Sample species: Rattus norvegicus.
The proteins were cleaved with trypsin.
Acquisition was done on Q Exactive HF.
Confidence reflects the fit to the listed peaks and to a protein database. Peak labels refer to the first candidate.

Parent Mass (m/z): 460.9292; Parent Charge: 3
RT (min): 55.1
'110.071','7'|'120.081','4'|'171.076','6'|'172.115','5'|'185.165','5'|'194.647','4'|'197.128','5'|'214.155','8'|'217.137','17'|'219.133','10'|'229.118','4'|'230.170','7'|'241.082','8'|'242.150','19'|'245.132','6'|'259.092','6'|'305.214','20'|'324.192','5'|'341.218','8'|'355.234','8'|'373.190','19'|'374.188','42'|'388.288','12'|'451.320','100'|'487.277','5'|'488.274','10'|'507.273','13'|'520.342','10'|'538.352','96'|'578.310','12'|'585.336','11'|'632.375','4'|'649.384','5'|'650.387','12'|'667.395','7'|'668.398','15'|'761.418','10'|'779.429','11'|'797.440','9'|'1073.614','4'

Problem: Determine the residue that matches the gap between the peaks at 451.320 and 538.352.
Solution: The residue mass of serine (S) is 87.032, which matches the gap of 87.032.

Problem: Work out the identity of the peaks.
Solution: y_1+ +K(tmtpro) (451.320), y_2+ +S (538.352), y_3+ +E (667.395), b_2+ +ML (245.132), b_3+ +Q (373.190), y_2-H2O+ (520.342), y_3-H2O+ (649.384), a_2+ (217.137), int. LQ-CO (214.155), int. VE (229.118), int. EE-H2O (241.082), int. LQ (242.150), int. EE (259.092), int. QLV (341.218), int. LQL (355.234), intact tag (305.214)

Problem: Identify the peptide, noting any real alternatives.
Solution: MLQLVEESK(tmtpro)
Certainty: confident

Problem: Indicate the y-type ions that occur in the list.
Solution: y1, y2 and y3.

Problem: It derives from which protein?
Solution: Synaptosomal-associated protein 25 (Snap25, P60881), residues 32 to 40.